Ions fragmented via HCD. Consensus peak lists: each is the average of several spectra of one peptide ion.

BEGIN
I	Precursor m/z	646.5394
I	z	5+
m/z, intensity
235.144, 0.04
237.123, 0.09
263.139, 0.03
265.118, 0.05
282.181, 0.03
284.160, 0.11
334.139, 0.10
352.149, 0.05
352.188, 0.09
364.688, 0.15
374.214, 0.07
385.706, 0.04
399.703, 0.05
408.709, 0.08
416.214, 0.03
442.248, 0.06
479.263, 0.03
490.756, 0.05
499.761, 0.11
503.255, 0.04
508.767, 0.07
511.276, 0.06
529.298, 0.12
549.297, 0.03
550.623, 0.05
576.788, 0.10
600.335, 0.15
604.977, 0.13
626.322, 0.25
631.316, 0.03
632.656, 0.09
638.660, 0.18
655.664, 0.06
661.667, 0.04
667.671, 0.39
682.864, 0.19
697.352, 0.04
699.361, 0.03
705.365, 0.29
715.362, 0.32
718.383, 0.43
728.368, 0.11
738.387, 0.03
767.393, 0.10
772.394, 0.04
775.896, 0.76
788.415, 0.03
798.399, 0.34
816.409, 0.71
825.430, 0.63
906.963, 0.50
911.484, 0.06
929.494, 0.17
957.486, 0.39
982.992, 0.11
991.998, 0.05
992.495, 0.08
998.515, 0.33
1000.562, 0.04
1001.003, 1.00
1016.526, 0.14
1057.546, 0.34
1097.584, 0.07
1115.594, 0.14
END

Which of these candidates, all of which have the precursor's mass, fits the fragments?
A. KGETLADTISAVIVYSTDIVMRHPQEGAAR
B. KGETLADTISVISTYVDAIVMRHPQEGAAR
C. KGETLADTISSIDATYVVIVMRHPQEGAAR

B

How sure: 0.99
Peak annotations:
374.214 → y(4)
503.255 → y(5)
631.316 → y(6)
728.368 → y(7)
364.688 → y(7)^2
576.788 → y(10)^2
626.322 → y(11)^2
682.864 → y(12)^2
718.383 → y(13)^2
479.263 → y(13)^3
775.896 → y(14)^2
825.430 → y(15)^2
550.623 → y(15)^3
906.963 → y(16)^2
604.977 → y(16)^3
957.486 → y(17)^2
638.660 → y(17)^3
1001.003 → y(18)^2
667.671 → y(18)^3
1057.546 → y(19)^2
705.365 → y(19)^3
738.387 → y(20)^3
767.393 → y(21)^3
416.214 → b(4)
529.298 → b(5)
600.335 → b(6)
715.362 → b(7)
816.409 → b(8)
408.709 → b(8)^2
929.494 → b(9)
1016.526 → b(10)
508.767 → b(10)^2
1115.594 → b(11)
991.998 → y(18)-H2O^2
992.495 → y(18)-NH3^2
697.352 → b(7)-H2O
798.399 → b(8)-H2O
399.703 → b(8)-H2O^2
911.484 → b(9)-H2O
998.515 → b(10)-H2O
499.761 → b(10)-H2O^2
1097.584 → b(11)-H2O
549.297 → b(11)-H2O^2
788.415 → a(8)
235.144 → internal YV-CO
237.123 → internal TY-CO
263.139 → internal YV
265.118 → internal TY
334.139 → internal STY-H2O
352.149 → internal STY